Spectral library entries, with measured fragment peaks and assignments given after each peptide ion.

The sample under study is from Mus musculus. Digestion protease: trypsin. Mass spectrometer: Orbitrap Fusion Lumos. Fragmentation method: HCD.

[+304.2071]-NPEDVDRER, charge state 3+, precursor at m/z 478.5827
110.071 28
112.087 8 Imm-R-NH3
123.989 7
158.093 7 y1-NH3
172.072 8
175.119 51 y1
178.053 10
178.259 70
199.108 8
207.643 30
210.025 100
221.640 40
230.170 20
230.635 19 y3^2
246.143 7
246.156 79
257.159 13
292.695 8
303.199 13
303.942 10
305.215 29 tag ion
321.953 13
323.225 50
337.683 37 y5^2
349.202 23
371.236 8
388.288 10
395.196 10 y6^2
401.237 10
414.280 9
419.258 46 b1
420.243 8
429.757 22
433.783 12
438.763 15
442.274 34
451.320 32
460.264 13 y3
496.835 8
508.244 13 y8^2
513.311 13
537.315 11
558.263 10 y4-NH3
609.390 8
637.801 7
638.808 9
639.310 20
639.371 6
639.810 21
645.357 7 b3
657.332 7 y5-NH3
711.364 32
720.419 10
738.435 17
760.381 9 b4
772.358 12 y6-NH3
796.381 9
796.464 20
798.390 6
799.389 26
800.550 7
802.480 13
955.444 10
998.451 12 y8-NH3
Confidence in the match: near certain, 99%

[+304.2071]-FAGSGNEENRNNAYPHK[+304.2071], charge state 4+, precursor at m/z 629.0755
110.071 9 Imm-H
136.076 59 Imm-Y
166.061 9
178.054 10
178.256 8
178.265 9
207.124 11 int(PH-CO)
210.026 19
230.171 12
235.119 22 int(PH)
294.694 62 y2^2
299.686 8
305.215 18 tag ion
334.215 7
343.220 71 y3^2
388.288 13
436.256 5
440.272 6
451.321 96 y1
452.283 18 b1
513.790 5
517.368 10
523.322 12 b2
528.307 5
529.310 5
549.300 28
555.936 8
562.798 78
576.296 11
580.341 14 b3
588.380 55 y2
596.341 6
597.334 7
620.318 14
625.070 6
667.373 9 b4
683.839 7 b10^2
685.433 76 y3
724.397 11 b5
740.861 16 b11^2
780.381 5
783.884 10
785.052 6
785.389 12
786.057 14
789.371 9 b12-NH3^2
797.881 62 b12^2
819.403 47
824.888 8 b13-NH3^2
833.400 100 b13^2
838.441 7 b6
900.934 29
906.420 8 b14-NH3^2
914.932 61 b14^2
967.480 8 b7
995.990 5 y15^2
1031.506 9 y16^2
1032.493 5
1096.524 5 b8
1097.502 7
1101.505 6
1103.530 5
1644.743 5
1672.741 5
Confidence in the match: near certain, 99%

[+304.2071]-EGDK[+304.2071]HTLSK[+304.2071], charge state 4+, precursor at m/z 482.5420
110.071 43 Imm-H
178.261 5
187.144 12
188.103 3
230.171 12
239.115 2 int(HT)
271.691 5
285.688 7
305.215 18 tag ion
313.115 3
327.207 3
336.212 3
377.226 3
383.229 22
388.288 19
392.561 20 b5^3
410.909 10
411.568 6
416.912 7
420.240 22
426.244 14 b6^3
434.259 7 b1
435.285 4
436.272 4 y5-H2O^2
442.274 4
448.604 8
451.321 41 y1
478.040 12 p-H2O^4
478.290 5 p-NH3^4
491.279 3 b2
505.811 12
509.775 2
510.275 3
519.308 10
519.809 100 b4^2
537.351 4
538.353 69 y2
550.390 3
574.339 7
583.672 3
584.006 4
584.675 8
585.010 9
588.338 14 b5^2
589.677 3
590.344 4
590.680 6
591.013 8
606.307 33 b3
616.845 2
623.333 4
629.856 2 b6-H2O^2
638.860 3 b6^2
651.438 31 y3
670.388 3
734.475 3 y4-H2O
748.453 3
752.486 17 y4
794.937 3
797.943 5
803.940 3
806.951 4
807.452 5
881.486 3
Confidence in the match: near certain, 99%

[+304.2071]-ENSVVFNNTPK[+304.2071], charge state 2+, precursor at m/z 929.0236
103.300 4
104.107 5
105.757 4
107.437 4
121.157 4
151.502 5
158.964 8
159.764 5
160.028 5
171.382 5
175.119 7
178.253 8
178.263 100
210.025 11
230.171 22
235.798 6
240.243 6
294.212 6
305.214 13 tag ion
372.818 6
388.194 8
409.170 39
411.180 13
434.257 12 b1
451.323 11 y1
488.069 7
548.297 9 b2
548.373 54 y2
635.332 18 b3
706.406 10 a4
716.391 9 b4-H2O
734.400 29 b4
746.958 8
771.342 16
833.469 23 b5
867.085 8
877.497 8
920.512 12 p-NH3^2
980.542 10 b6
1024.575 10 y6
1080.975 7
1136.490 7
1309.668 10 b9
Confidence in the match: near certain, 99%